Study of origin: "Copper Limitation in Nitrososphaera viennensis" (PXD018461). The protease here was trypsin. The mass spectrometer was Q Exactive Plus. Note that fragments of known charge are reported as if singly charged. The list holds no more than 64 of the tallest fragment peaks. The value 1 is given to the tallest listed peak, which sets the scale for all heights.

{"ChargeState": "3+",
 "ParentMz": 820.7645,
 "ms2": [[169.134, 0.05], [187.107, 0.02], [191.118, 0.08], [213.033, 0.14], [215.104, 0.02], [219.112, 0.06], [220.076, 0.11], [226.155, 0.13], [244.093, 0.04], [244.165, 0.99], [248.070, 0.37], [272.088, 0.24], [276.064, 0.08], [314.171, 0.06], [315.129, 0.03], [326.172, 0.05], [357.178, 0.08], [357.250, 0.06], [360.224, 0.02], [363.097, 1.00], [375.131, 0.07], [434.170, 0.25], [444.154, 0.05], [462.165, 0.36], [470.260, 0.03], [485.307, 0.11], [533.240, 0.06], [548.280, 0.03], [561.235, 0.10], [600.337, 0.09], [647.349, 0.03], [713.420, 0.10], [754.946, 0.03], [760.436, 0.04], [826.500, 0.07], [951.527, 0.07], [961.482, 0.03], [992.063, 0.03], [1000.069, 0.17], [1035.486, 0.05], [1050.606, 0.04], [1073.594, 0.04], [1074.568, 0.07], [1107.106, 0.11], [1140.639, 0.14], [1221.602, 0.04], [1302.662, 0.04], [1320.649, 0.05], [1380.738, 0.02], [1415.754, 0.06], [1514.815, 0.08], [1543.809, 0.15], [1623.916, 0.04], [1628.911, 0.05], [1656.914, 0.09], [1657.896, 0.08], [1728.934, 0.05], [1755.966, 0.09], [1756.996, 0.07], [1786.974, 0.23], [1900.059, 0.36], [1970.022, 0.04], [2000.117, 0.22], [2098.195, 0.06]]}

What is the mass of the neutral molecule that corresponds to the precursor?
In daltons, 2459.272, from (m/z − 1.00728) × 3.

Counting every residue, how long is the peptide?
It has 21 residues.

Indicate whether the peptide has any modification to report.
Yes, the peptide carries carbamidomethylation on C2.

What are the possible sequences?
- SC(+57.02)DVVLYDRLVGQEIIDQIPK | 99%

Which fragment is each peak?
{"363.097": "b(3)", "244.165": "y(2)", "248.070": "b(2)", "462.165": "b(4)", "1900.059": "y(16)", "434.170": "a(4)", "1786.974": "y(15)", "1000.069": "y(17)++", "1140.639": "y(10)", "226.155": "y(2)-H2O", "1107.106": "y(19)++", "220.076": "a(2)", "485.307": "y(4)", "561.235": "b(5)", "713.420": "y(6)", "600.337": "y(5)", "357.178": "internal IDQ", "276.064": "internal C(+57.02)D", "375.131": "internal C(+57.02)DV", "826.500": "y(7)", "357.250": "y(3)", "2098.195": "y(18)", "533.240": "a(5)", "314.171": "internal DVV", "444.154": "b(4)-H2O", "1320.649": "b(11)", "1623.916": "y(14)", "1302.662": "b(11)-H2O", "244.093": "internal DQ", "1221.602": "b(10)", "470.260": "internal IIDQ", "548.280": "internal LYDR", "754.946": "y(13)++", "315.129": "internal GQE", "187.107": "internal DV-CO", "215.104": "internal DV"}

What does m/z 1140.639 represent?
The ion y(10) accounts for m/z 1140.639: the last 10 residues (GQEIIDQIPK), charge 1+.

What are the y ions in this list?
y2, y3, y4, y5, y6, y7, y10, y13, y14, y15, y16, y17, y18 and y19.

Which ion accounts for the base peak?
Ion: b(3). m/z: 363.097. Corresponds to the first 3 residues (SCD), charge 1+.